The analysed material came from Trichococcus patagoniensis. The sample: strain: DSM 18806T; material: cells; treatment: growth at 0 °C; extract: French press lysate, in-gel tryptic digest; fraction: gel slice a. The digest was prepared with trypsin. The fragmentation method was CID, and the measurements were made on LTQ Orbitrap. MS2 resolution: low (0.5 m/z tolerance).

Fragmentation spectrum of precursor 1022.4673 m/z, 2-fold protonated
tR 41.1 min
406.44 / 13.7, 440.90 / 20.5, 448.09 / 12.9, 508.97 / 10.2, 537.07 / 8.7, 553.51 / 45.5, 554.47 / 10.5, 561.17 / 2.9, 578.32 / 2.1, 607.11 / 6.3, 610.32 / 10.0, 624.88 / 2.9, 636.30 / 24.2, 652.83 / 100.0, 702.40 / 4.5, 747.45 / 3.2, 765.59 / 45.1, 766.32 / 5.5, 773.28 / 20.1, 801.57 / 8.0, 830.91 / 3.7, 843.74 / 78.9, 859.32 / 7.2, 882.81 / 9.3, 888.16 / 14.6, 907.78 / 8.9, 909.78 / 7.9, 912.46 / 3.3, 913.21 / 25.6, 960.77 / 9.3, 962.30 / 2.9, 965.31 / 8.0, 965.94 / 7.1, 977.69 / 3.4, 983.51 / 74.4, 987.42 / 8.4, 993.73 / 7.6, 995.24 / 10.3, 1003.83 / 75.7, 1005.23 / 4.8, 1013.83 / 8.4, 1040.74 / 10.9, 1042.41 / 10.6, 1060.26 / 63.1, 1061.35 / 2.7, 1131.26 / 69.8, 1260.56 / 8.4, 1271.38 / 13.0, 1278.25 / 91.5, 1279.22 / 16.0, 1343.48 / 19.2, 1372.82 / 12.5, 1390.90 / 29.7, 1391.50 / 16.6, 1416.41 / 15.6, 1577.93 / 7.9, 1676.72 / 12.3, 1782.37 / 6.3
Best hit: [Gln->pyro-Glu]-QNGTGLVIFAGDDYGM[Oxidation]GSSR
Chance of being right: 99%
Modifications: cyclisation to pyroglutamate on the N-terminus and oxidation on M16; Elemental formula: C86H130N24O32S; Error: +9.6 ppm; Intensity explained: 47%; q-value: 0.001; Protein: Aconitate hydratase (C8U37_101223, A0A2T5IRD3); Taxon: Trichococcus patagoniensis; Residues whose order the peaks leave open: Q1-N2, G3-T4, L6-V7, G11-D12, G15-S18, S19-R20
Annotation: 440.90 is b5, 537.07 is b6-NH3, 610.32 is y6, 636.30 is b7-NH3, 652.83 is b7, 766.32 is b8, 773.28 is y7, 830.91 is y16++, 888.16 is y8, 909.78 is y18++, 913.21 is b9, 1060.26 is y10, 1061.35 is y10 isotope, 1131.26 is y11, 1271.38 is b13, 1278.25 is y12, 1279.22 is y12 isotope, 1391.50 is y13, 1416.41 is b14-H2O, 1782.37 is b18